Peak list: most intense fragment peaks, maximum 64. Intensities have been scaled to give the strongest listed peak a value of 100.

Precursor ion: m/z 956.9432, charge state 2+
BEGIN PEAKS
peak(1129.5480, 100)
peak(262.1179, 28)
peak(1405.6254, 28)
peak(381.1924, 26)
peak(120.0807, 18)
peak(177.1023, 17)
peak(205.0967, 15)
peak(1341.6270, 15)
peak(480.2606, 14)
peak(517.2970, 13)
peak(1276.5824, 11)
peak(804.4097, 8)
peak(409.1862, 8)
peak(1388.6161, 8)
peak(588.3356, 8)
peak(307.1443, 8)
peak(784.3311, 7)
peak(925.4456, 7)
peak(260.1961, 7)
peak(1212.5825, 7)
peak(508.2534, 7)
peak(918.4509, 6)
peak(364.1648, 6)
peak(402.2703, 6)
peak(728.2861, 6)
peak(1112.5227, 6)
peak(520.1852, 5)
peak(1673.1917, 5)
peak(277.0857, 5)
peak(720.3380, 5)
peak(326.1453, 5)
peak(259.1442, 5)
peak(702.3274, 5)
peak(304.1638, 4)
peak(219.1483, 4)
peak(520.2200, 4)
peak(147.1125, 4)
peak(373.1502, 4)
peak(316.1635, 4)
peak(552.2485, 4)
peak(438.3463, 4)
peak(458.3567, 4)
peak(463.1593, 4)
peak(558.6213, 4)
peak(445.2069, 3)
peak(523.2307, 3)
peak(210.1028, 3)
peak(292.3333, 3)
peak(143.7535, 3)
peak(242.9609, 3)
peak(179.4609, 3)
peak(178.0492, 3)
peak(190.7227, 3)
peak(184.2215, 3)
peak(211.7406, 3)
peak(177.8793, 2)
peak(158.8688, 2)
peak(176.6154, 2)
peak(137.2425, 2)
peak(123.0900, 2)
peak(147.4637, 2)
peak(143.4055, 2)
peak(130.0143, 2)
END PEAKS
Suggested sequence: GFGFVEM(+15.99)PNNSEADAAIK - very high, 99%
PTMs: oxidation on M7
Calculated mass: 1911.8673 Da
Intensity explained: 73%
Bond coverage: 13 of 17
Source protein: RNA-binding protein (THSYN_07605, A0A2K8U601)
Observed mass: 1911.872 Da
Residues the ladder does not order: G1-F2, P8-N9, S11-E12
Annotated peaks:
y1 147.11
y2 260.20
y4 402.27
y5 517.30
y6 588.34
y8 804.41
y9 918.45
y11 1129.55
y12 1276.58
y13 1405.63
b2 205.10
b3 262.12
b4 409.19
b5 508.25
b7 784.33
y11-NH3 1112.52
y12-CH4SO 1212.58
y13-CH4SO 1341.63
b7-CH4SO 720.34
a2 177.10
a4 381.19
a5 480.26
int(EM(+15.99)) 277.09
int(GFV) 304.16
int(PNN) 326.15
imm. F 120.08

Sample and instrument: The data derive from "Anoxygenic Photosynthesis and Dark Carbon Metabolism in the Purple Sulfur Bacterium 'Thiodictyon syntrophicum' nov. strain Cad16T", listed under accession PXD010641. The origin of the sample is Candidatus Thiodictyon syntrophicum str. Cad16. Sample conditions: strain: Cad16T; genome: GCA_002813775.1; material: cells from in situ dialysis bag culture; medium: autotrophic Pfennig's medium II; setting: Lake Cadagno chemocline, in situ. Proteins were proteolysed with trypsin. The measurements used Q Exactive as the mass spectrometer and HCD for fragmentation.